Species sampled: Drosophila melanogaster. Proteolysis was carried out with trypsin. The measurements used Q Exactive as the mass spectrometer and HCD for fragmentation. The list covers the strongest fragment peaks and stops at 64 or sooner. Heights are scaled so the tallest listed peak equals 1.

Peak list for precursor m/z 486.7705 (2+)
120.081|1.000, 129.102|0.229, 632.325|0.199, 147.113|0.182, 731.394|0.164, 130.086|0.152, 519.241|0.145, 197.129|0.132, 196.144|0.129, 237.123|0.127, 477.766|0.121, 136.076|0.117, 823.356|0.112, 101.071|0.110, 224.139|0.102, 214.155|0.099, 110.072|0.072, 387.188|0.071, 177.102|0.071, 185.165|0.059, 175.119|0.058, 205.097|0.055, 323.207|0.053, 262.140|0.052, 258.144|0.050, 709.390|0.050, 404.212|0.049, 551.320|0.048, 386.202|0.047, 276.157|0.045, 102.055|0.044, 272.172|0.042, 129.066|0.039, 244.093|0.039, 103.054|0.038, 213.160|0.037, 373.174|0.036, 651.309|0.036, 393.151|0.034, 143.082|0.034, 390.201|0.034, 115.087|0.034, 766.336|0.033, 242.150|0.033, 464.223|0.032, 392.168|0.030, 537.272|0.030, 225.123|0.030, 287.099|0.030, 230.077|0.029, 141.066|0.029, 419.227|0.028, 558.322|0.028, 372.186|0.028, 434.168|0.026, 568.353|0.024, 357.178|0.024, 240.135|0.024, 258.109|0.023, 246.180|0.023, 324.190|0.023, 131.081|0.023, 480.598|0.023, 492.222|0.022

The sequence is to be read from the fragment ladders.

A neutral mass of 971.526 Da follows from the precursor at m/z 486.7705 with charge 2+.

y ladder (C-terminus first), start = water + proton (19.018):
y1 147.113: +128.095 = K
y2 276.157: +129.044 = E
y3 404.212: +128.055 = Q
y4 519.241: +115.029 = D
y5 632.325: +113.084 = L/I
y6 731.394: +99.069 = V
Step from the last y ion to MH+: 241.14 = a gap, perhaps L/I + Q

From these steps alone: [241.14]VLDQEK. L is written for L/I.

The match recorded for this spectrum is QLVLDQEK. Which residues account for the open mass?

- QL: calculated 241.143, observed 241.14
Peptide mass: 971.529 Da (calculated).

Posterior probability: 0.99
Ions assigned:
147.113: y1 +K
276.157: y2 +E
404.212: y3 +Q
519.241: y4 +D
632.325: y5 +L
731.394: y6 +V
242.150: b2 +QL
129.102: y1-H2O
130.086: y1-NH3
258.144: y2-H2O
386.202: y3-H2O
387.188: y3-NH3
224.139: b2-H2O
225.123: b2-NH3
323.207: b3-H2O
324.190: b3-NH3
551.320: b5-H2O
101.071: a1
214.155: a2
477.766: precursor-H2O(2+)
357.178: internal LDQ
102.055: Imm-E